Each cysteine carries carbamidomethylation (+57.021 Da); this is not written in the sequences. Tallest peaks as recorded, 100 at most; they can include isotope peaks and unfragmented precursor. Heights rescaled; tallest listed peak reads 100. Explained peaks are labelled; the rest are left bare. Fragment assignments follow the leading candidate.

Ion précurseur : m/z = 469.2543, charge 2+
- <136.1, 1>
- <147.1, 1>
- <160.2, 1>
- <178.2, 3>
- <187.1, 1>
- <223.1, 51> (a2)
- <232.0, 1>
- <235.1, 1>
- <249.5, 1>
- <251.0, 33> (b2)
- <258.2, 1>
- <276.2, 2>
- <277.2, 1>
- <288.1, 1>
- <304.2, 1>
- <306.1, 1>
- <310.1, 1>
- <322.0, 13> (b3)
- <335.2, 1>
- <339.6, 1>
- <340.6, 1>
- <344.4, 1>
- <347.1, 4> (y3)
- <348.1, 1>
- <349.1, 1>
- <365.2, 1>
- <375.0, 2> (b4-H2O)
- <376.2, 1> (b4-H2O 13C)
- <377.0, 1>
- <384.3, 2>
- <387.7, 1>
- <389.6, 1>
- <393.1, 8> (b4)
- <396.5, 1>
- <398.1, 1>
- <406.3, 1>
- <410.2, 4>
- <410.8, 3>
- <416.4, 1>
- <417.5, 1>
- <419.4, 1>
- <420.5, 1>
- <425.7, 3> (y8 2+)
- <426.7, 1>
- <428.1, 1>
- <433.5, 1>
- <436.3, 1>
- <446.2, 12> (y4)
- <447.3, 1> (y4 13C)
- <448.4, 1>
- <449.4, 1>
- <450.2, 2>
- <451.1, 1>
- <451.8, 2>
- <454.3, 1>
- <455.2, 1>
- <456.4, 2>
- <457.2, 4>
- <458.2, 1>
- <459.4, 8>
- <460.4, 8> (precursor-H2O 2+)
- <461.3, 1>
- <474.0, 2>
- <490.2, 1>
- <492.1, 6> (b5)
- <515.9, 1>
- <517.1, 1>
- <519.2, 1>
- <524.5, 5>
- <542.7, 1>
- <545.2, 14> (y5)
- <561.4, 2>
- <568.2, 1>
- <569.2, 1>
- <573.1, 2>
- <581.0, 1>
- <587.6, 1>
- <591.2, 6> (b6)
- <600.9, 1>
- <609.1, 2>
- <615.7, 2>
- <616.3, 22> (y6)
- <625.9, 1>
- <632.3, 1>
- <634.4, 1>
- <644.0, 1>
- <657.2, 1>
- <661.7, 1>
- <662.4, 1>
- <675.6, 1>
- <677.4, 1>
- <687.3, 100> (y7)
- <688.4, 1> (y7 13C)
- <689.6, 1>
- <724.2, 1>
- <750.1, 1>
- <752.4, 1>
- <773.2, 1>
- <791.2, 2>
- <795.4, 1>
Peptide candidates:
1. SYAAVVAEK, probability 0.99
Molecular formula: C42H68N10O14
Mass error: +2.6 ppm
Matched intensity: 78%
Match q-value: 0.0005
From protein: Os01g0698000 protein (Os01g0698000, Q8LJ05)
Taxon: Oryza sativa
Neutral mass: 936.494 Da
Stretches of unproven order: A7-K9

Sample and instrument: Sample origin: Oryza sativa. Sample details: material: undifferentiated cultured cells; extract: tryptic digest; fraction: SCX fraction 2. The digestion used trypsin. Acquisition was done on LTQ Orbitrap. Fragment masses are of low resolution, good to about 0.5 m/z.